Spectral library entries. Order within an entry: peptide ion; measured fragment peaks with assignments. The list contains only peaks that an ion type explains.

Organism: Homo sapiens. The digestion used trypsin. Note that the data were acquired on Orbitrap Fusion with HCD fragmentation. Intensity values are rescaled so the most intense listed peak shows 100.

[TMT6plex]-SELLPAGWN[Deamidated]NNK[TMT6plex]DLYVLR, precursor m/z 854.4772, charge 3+
<pre>
136.075/5% [Imm-Y]
159.092/9% [Imm-W]
175.119/28% [y1]
230.170/27% [cleaved tag]
317.202/8% [b1]
446.245/24% [b2]
531.336/7% [a3]
559.329/49% [b3]
644.418/8% [a4]
663.419/39% [y5]
672.414/82% [b4]
673.886/9% [y9-17^2+]
682.399/100% [y9^2+]
701.380/6% [int N[Deamidated]NNK[TMT6plex]]
731.399/6% [y10-17^2+]
739.913/29% [y10^2+]
778.445/5% [y6]
840.503/9% [b6]
848.476/10% [precursor-18^3+]
848.805/21% [precursor-17^3+]
861.459/7% [y12^2+]
897.527/17% [b7]
936.501/5% [y14-18^2+]
945.508/57% [y14^2+]
950.005/25% [b13^2+]
1002.051/11% [y15^2+]
1006.546/5% [b14^2+]
1007.047/9% [b14^2+ iso1]
1055.602/6% [a8]
1058.593/5% [y16^2+]
1083.610/8% [b8]
1088.075/11% [b15^2+]
1137.611/10% [b16^2+]
1194.150/8% [b17^2+]
1194.650/15% [b17^2+ iso1]
1198.632/34% [b9]
1363.791/6% [y9]
1890.001/9% [y14]
</pre>
How sure: 99%